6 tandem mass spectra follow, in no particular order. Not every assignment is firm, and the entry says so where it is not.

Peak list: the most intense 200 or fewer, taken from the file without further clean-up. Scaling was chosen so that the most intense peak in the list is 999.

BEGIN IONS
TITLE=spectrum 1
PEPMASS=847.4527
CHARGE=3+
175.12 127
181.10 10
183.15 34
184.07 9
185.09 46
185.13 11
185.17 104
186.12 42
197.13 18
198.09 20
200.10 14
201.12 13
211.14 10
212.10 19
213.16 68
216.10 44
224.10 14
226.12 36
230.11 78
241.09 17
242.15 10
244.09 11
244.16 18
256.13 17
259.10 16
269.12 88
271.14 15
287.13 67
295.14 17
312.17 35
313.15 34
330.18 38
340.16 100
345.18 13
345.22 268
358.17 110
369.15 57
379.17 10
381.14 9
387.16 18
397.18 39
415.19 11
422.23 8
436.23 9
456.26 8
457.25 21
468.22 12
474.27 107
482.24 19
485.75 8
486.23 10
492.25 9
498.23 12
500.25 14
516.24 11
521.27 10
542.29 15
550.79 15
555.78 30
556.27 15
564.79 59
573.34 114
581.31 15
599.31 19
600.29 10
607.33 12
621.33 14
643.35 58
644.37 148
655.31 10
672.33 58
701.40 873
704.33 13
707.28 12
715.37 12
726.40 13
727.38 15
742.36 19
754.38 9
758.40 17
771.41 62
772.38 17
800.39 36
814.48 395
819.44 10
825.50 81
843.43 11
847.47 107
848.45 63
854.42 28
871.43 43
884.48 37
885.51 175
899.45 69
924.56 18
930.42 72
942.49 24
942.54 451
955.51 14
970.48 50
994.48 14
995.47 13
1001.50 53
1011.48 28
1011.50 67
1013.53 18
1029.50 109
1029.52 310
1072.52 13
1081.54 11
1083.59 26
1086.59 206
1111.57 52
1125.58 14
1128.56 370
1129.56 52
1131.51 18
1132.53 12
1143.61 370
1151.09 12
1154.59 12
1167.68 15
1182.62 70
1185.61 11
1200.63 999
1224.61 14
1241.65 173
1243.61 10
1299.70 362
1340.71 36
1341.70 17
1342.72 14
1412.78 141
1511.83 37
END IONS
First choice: SAAGAGTDNK(cam)VVIVGGGSGALGAVEGLR (confidence 0.55) or SAAGAGTD(cam)NKVVIVGGGSGALGAVEGLR (confidence 0.15) or other (confidence 0.30)
Same sequence; the site is what is uncertain.
Marked peaks (top candidate): 175.12: y1, 185.13: int. AL, 185.17: int. VI-CO, 198.09: int. SGA-H2O, 200.10: int. AAG, 212.10: b3-H2O, 213.16: int. VI, 216.10: int. SGA, 230.11: b3, 242.15: int. GAL, 259.10: int. GGGS, 269.12: b4-H2O, 271.14: int. AAGA, 287.13: b4, 330.18: a5, 340.16: b5-H2O, 345.22: y3, 358.17: b5, 397.18: b6-H2O, 415.19: b6, 456.26: y4-H2O, 474.27: y4, 498.23: b7-H2O, 516.24: b7, 555.78: b12-H2O++, 556.27: b12-NH3++, 564.79: b12++, 573.34: y5, 621.33: b13++, 644.37: y6, 701.40: y7, 814.48: y8, 885.51: y9, 930.42: b10, 942.54: y10, 1001.50: a11, 1011.48: b11-H2O, 1029.50: b11, 1086.59: y12, 1128.56: b12, 1129.56: b12 isotope, 1143.61: y13, 1182.62: y14-H2O, 1200.63: y14, 1224.61: b13-NH3, 1241.65: b13, 1299.70: y15, 1340.71: b14, 1412.78: y16

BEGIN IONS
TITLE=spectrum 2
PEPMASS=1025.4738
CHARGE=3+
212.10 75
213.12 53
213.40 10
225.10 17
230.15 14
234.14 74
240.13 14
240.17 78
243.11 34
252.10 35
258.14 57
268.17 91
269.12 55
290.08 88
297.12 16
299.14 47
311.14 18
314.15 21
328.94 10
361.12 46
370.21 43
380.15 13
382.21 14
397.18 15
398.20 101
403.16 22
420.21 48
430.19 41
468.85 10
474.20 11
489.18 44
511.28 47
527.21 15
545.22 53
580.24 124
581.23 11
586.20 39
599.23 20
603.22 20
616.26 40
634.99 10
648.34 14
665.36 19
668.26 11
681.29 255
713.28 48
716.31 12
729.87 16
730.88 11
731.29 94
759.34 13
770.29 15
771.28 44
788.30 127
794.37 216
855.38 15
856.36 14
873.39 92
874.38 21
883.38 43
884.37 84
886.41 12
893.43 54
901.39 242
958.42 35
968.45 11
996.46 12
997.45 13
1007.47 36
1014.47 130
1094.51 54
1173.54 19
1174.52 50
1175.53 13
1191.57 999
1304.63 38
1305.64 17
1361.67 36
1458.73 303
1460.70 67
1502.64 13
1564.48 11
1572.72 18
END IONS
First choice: (cam)-LSGDDADGLLC(cam)EAQNPGLPSNVITC(cam)GESK (confidence 0.55) or LSGD(cam)DADGLLC(cam)EAQNPGLPSNVITC(cam)GESK (confidence 0.05) or other (confidence 0.40)
Same sequence; the site is what is uncertain.
Marked peaks (top candidate): 212.10: int. NP, 230.15: a2, 234.14: y2, 240.13: b2-H2O, 243.11: int. QN, 258.14: b2, 268.17: int. PGL, 269.12: int. NPG, 290.08: int. C(cam)E, 299.14: int. PSN, 314.15: int. AQN, 361.12: int. C(cam)EA, 382.21: int. NPGL, 397.18: int. QNPG, 398.20: int. PSNV, 403.16: int. LC(cam)E, 420.21: y4, 430.19: b4, 474.20: int. LC(cam)EA, 489.18: int. C(cam)EAQ, 511.28: int. PSNVI, 527.21: b5-H2O, 545.22: b5, 580.24: y5, 616.26: b6, 681.29: y6, 713.28: b7-H2O, 729.87: y14++, 731.29: b7, 770.29: b8-H2O, 788.30: b8, 794.37: y7, 873.39: a9, 883.38: b9-H2O, 893.43: y8, 901.39: b9, 996.46: b10-H2O, 1007.47: y9, 1014.47: b10, 1094.51: y10, 1173.54: y11-H2O, 1191.57: y11, 1361.67: y13, 1458.73: y14, 1502.64: b14

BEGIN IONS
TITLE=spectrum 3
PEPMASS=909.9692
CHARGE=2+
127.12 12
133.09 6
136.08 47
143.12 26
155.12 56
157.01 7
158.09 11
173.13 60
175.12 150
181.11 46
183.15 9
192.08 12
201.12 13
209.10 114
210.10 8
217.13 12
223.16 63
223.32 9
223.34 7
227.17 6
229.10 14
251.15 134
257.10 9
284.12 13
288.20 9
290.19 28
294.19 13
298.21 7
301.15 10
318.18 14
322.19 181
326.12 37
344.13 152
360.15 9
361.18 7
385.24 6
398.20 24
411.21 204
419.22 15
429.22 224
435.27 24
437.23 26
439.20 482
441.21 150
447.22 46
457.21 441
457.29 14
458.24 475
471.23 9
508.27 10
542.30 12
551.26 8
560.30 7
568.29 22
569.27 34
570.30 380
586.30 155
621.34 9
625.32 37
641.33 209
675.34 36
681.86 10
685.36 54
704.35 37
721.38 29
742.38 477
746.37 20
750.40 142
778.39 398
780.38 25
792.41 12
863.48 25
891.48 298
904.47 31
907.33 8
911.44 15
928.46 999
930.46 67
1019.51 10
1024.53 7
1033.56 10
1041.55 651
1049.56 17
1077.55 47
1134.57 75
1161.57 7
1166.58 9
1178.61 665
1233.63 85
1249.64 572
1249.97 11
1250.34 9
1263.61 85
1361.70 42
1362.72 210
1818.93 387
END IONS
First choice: C(pyrocam)ISIIAHLWGVQPGER (confidence 0.70) or other (confidence 0.30)
Marked peaks: 158.09: y1-NH3, 173.13: int. IS-CO, 175.12: y1, 181.11: int. AH-CO, 201.12: int. IS, 209.10: int. AH, 210.10: int. AH isotope, 223.16: int. HL-CO, 227.17: int. II, 229.10: a2, 251.15: int. HL, 257.10: b2, 284.12: int. PGE, 298.21: int. IIA, 322.19: int. IAH, 326.12: b3-H2O, 344.13: b3, 361.18: y3, 385.24: int. SIIA, 429.22: a4, 435.27: int. IIAH, 437.23: int. HLW, 439.20: b4-H2O, 441.21: y4-NH3, 457.21: b4, 458.24: y4, 471.23: int. WGVQ, 508.27: int. AHLW, 542.30: a5, 568.29: y5-H2O, 569.27: y5-NH3, 570.30: b5, 586.30: y5, 625.32: y11++, 641.33: b6, 681.86: y12++, 685.36: y6, 742.38: y7, 750.40: a7, 778.39: b7, 863.48: a8, 891.48: b8, 928.46: y8, 1024.53: y9-NH3, 1041.55: y9, 1049.56: a9, 1077.55: b9, 1134.57: b10, 1178.61: y10, 1249.64: y11, 1361.70: b12, 1362.72: y12, 1818.93: p

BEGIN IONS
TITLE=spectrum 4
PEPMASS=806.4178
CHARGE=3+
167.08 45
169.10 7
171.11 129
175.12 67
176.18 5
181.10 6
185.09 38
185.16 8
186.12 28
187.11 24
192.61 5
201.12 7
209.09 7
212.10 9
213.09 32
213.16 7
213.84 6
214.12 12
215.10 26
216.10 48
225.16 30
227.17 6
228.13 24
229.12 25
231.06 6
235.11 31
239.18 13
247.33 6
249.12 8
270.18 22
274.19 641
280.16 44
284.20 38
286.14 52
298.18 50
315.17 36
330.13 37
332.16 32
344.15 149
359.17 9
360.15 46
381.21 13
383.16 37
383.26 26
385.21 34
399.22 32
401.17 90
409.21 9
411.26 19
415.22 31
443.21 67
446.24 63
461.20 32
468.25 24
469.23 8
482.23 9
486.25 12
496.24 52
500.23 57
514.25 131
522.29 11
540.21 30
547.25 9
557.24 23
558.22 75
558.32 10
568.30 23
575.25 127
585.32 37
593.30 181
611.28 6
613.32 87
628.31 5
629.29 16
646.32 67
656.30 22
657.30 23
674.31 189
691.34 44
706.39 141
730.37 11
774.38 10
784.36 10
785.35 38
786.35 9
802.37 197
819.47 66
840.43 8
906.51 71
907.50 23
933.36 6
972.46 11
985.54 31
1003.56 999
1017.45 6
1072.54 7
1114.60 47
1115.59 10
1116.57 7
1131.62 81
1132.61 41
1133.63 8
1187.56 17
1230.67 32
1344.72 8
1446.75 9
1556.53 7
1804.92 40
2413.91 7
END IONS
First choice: AVLDDVPN(deam)FTNVQPSLLFGDVR (confidence 0.75) or AVLDDVPNFTN(deam)VQPSLLFGDVR (confidence 0.20)
Same sequence; the site is what is uncertain.
Marked peaks (top candidate): 167.08: int. PS-H2O, 171.11: b2, 175.12: y1, 185.09: int. PS, 185.16: int. VL-CO, 186.12: int. NV-CO, 187.11: int. DV-CO, 201.12: int. SL, 213.09: int. PN(deam), 213.16: int. VL, 214.12: int. NV, 215.10: int. DV, 216.10: int. TN, 227.17: int. LL, 228.13: int. VQ, 229.12: int. LD, 231.06: int. DD, 249.12: int. FT, 274.19: y2, 280.16: int. PSL-H2O, 284.20: b3, 298.18: int. PSL, 315.17: int. TNV, 330.13: int. DDV, 344.15: int. LDD, 360.15: int. PN(deam)F, 381.21: b4-H2O, 399.22: b4, 411.26: int. PSLL, 446.24: y4, 461.20: int. PN(deam)FT, 486.25: a5, 496.24: b5-H2O, 514.25: b5, 575.25: int. PN(deam)FTN, 585.32: a6, 593.30: y5, 613.32: b6, 674.31: int. PN(deam)FTNV, 706.39: y6, 819.47: y7, 906.51: y8, 972.46: b9, 985.54: y9-H2O, 1003.56: y9, 1114.60: y10-NH3, 1131.62: y10, 1187.56: b11, 1230.67: y11, 1344.72: y12, 1804.92: y16

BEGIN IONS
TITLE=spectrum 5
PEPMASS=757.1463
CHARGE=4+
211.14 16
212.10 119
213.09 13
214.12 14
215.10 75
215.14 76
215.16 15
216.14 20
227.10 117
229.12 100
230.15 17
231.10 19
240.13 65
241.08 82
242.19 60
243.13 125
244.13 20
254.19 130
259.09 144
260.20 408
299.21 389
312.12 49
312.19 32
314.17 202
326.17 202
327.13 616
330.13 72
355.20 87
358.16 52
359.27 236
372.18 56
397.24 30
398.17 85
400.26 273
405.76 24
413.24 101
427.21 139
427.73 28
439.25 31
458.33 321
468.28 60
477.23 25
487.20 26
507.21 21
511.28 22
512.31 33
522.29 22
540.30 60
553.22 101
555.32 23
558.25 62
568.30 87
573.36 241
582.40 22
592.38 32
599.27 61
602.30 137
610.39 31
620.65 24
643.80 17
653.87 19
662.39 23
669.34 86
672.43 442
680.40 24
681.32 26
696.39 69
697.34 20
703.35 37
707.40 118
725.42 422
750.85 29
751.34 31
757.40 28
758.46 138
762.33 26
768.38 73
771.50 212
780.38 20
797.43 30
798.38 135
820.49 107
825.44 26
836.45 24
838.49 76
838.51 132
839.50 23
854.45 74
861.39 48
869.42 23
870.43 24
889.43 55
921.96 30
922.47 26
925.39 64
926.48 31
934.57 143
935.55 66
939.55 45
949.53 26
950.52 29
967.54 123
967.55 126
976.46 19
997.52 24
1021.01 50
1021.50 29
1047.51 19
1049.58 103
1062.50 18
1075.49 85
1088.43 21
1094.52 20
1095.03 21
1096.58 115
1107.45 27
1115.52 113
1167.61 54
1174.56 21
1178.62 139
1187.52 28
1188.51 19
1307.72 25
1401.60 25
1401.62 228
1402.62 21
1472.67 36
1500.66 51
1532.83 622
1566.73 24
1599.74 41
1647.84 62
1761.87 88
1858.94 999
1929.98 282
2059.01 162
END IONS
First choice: (cam)-LKTPIDLEEAPNDPEKEDYVVDVVLK (confidence 0.70) or other (confidence 0.30)
Marked peaks: 211.14: int. PI, 212.10: int. PN, 213.09: int. DP, 215.10: int. VD, 215.14: int. LE-CO, 227.10: int. PE, 229.12: int. ID, 230.15: int. KT, 231.10: int. EE-CO, 241.08: int. EE-H2O, 242.19: y2-H2O, 243.13: int. LE, 259.09: int. EE, 260.20: y2, 299.21: b2, 312.12: int. EEA-H2O, 312.19: int. TPI, 314.17: int. VVD, 326.17: int. PID, 327.13: int. PND, 330.13: int. EEA, 355.20: int. PEK, 358.16: int. DLE, 359.27: y3, 372.18: int. LEE, 398.17: int. APND, 400.26: b3, 413.24: int. VVDV, 439.25: int. PIDL, 458.33: y4, 477.23: int. DYVV, 487.20: int. DLEE, 507.21: int. EDYV, 553.22: int. PNDPE, 568.30: int. PIDLE, 573.36: y5, 582.40: a5, 592.38: b5-H2O, 599.27: int. PEKED, 610.39: b5, 653.87: y11++, 672.43: y6, 681.32: int. PNDPEK, 697.34: int. PIDLEE, 707.40: b6-H2O, 725.42: b6, 762.33: int. PEKEDY, 771.50: y7, 820.49: b7-H2O, 838.51: b7, 839.50: b7 isotope, 934.57: y8, 939.55: a8, 949.53: b8-H2O, 950.52: b8-NH3, 967.54: b8, 1021.01: y18-H2O++, 1021.50: y18-NH3++, 1049.58: y9, 1096.58: b9, 1167.61: b10, 1178.62: y10, 1532.83: y13, 1647.84: y14, 1761.87: y15, 1858.94: y16, 1929.98: y17, 2059.01: y18

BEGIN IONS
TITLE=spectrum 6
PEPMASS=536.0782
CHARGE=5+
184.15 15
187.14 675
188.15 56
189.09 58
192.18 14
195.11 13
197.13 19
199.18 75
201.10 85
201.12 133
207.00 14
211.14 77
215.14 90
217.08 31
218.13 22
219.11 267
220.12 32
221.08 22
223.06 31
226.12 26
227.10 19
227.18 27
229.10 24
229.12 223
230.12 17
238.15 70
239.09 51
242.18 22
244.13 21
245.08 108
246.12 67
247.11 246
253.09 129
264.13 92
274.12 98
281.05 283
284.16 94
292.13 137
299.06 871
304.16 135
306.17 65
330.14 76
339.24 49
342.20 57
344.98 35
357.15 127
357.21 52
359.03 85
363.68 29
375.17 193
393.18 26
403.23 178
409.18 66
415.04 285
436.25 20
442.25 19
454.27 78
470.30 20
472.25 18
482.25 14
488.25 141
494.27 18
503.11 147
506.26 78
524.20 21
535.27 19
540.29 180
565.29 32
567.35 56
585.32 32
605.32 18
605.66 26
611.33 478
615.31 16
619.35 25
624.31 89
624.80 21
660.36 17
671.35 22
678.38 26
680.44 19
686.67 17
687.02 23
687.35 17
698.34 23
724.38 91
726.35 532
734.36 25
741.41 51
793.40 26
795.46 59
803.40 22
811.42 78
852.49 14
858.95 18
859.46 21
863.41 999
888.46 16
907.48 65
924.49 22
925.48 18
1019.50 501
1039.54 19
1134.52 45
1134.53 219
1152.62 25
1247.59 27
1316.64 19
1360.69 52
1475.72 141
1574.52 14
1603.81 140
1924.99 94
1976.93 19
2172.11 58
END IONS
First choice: (cam)-FSTILDEPIKDILDGVHDAHVER (confidence 0.70) or other (confidence 0.30)
Marked peaks: 187.14: int. TI-CO, 188.15: int. TI-CO isotope, 189.09: int. ST, 197.13: int. TI-H2O, 199.18: int. IL-CO, 201.12: int. LD-CO, 211.14: int. PI, 215.14: int. TI, 217.08: int. DE-CO, 227.10: int. EP, 227.18: int. IL, 229.12: int. LD, 230.12: int. LD isotope, 242.18: int. IK, 244.13: int. KD, 245.08: int. DE, 253.09: int. HD, 264.13: a2, 274.12: b2-H2O, 292.13: b2, 304.16: y2, 306.17: y5++, 339.24: int. PIK, 342.20: int. ILD, 357.21: int. IKD, 363.68: y6++, 375.17: b3-H2O, 393.18: b3, 403.23: y3, 409.18: int. DGVH, 454.27: int. PIKD, 488.25: b4-H2O, 506.26: b4, 540.29: y4, 567.35: int. PIKDI, 605.32: y16+++, 611.33: y5, 615.31: y11-H2O++, 619.35: b5, 624.31: y11++, 680.44: int. PIKDIL, 724.38: y19+++, 726.35: y6, 734.36: b6, 793.40: y14-H2O++, 858.95: y15++, 863.41: b7, 907.48: b16++, 1019.50: y9, 1134.53: y10, 1247.59: y11, 1360.69: y12, 1475.72: y13, 1603.81: y14, 1924.99: y17-H2O

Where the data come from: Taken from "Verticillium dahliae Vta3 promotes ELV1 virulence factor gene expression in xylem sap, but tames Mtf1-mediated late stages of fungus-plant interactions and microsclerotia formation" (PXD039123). Organism(s): Verticillium dahliae JR2. Mycelium grown 5 days in potato dextrose medium; protein extraction, GFP-Trap agarose pull-down, chloroform-methanol extraction, trypsin digest with RapiGest, StageTip cleanup; nanoLC-MS/MS on Q Exactive HF (HCD), MaxQuant/Perseus label-free analysis. Proteins were subjected to digestion with trypsin. Instrument | Q Exactive HF. Fragment m/z values are singly charged equivalents where a charge could be assigned, and as recorded otherwise.